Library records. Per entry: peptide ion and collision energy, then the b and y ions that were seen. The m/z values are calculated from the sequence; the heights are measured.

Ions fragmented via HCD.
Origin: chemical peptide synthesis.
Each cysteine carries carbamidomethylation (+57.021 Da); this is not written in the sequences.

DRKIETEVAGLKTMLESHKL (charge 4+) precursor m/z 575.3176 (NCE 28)
132.102 20 y1
260.197 40 y2
436.727 40 b7^2+
479.755 20 y8^2+
486.261 40 b8^2+
613.330 20 y5
628.855 40 y11^2+
664.374 100 y12^2+
670.880 20 b12^2+
713.908 40 y13^2+
726.414 20 y6

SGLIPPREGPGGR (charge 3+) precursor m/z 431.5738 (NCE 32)
145.061 2 b2
175.119 5 y1
258.145 16 b3
364.694 3 y7^2+
413.220 14 y8^2+
443.236 3 y5
461.746 100 y9^2+
518.288 20 y10^2+
572.279 3 y6
574.830 5 y11^2+
603.341 5 y12^2+

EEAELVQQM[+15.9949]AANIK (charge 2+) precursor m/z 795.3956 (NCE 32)
147.113 24 y1
259.092 61 b2
260.197 23 y2
330.130 52 b3
374.240 40 y3
445.277 34 y4
459.172 52 b4
460.237 8 y8^2+
509.771 5 y9^2+
516.314 39 y5
566.313 3 y10^2+
572.256 29 b5
663.349 36 y6
671.325 11 b6
791.408 51 y7
799.383 3 b7
919.467 100 y8
1018.535 78 y9
1131.619 36 y10
1260.662 12 y11
1331.699 9 y12

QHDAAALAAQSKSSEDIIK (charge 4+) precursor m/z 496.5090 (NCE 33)
147.113 36 y1
260.197 24 y2
262.117 1 b5^2+
266.125 9 b2
297.635 4 b6^2+
354.177 4 b7^2+
373.281 12 y3
381.152 9 b3
452.189 20 b4
460.258 2 y8^2+
488.308 7 y4
503.774 12 y9^2+
523.226 47 b5
567.804 13 y10^2+
573.304 4 y17^3+
594.263 100 b6
603.322 52 y11^2+
617.350 4 y5
638.841 88 y12^2+
695.383 23 y13^2+
704.383 9 y6
707.347 20 b7
730.901 5 y14^2+
748.360 2 b15^2+
766.420 3 y15^2+
778.384 4 b8
791.415 39 y7
919.509 15 y8
1006.542 31 y9
1134.600 3 y10
1205.637 1 y11

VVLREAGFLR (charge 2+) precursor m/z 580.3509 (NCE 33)
175.119 100 y1
563.330 67 y5
597.372 33 b5
725.430 67 b7
872.499 67 b8
985.583 33 b9

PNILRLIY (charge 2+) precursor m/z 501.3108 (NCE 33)
182.081 23 y1
212.103 61 b2
295.165 4 y2
297.690 18 b5^2+
325.187 10 b3
354.232 24 b6^2+
410.774 7 b7^2+
564.350 17 y4
594.372 12 b5
677.434 49 y5
707.456 25 b6
790.519 63 y6
820.540 12 b7
904.561 100 y7

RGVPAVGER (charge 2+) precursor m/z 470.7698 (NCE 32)
175.119 100 y1
313.198 18 b3
314.674 9 y6^2+
481.288 36 b5
580.357 36 b6
628.341 55 y6
637.378 18 b7
727.410 9 y7
766.421 36 b8
784.431 45 y8

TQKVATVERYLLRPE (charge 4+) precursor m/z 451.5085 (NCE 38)
148.060 5 y1
230.114 21 b2
245.113 55 y2
358.208 4 b3
401.214 14 y3
429.240 2 b8^2+
457.277 12 b4
473.777 44 y7^2+
507.291 2 b9^2+
514.298 29 y4
525.307 4 y13^3+
528.314 4 b5
538.298 79 y8^2+
587.833 91 y9^2+
627.382 16 y5
629.362 10 b6
638.356 86 y10^2+
673.875 100 y11^2+
723.409 68 y12^2+
787.457 4 y13^2+
790.446 26 y6
946.547 3 y7

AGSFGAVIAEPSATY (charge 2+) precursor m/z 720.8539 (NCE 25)
129.066 2 b2
182.081 71 y1
216.098 4 b3
283.129 67 y2
354.166 4 y3
363.166 5 b4
420.188 5 b5
491.225 21 b6
538.251 100 y5
590.293 49 b7
667.293 22 y6
703.377 34 b8
738.330 18 y7
774.414 23 b9
851.415 32 y8
903.457 44 b10
950.483 4 y9
1087.542 5 b12
1158.579 28 b13
1259.627 13 b14

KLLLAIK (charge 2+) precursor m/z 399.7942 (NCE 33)
147.113 100 y1
242.186 18 b2
260.197 55 y2
331.234 47 y3
355.270 10 b3
444.318 39 y4
468.354 12 b4
539.392 35 b5
557.402 80 y5
652.476 8 b6
670.486 88 y6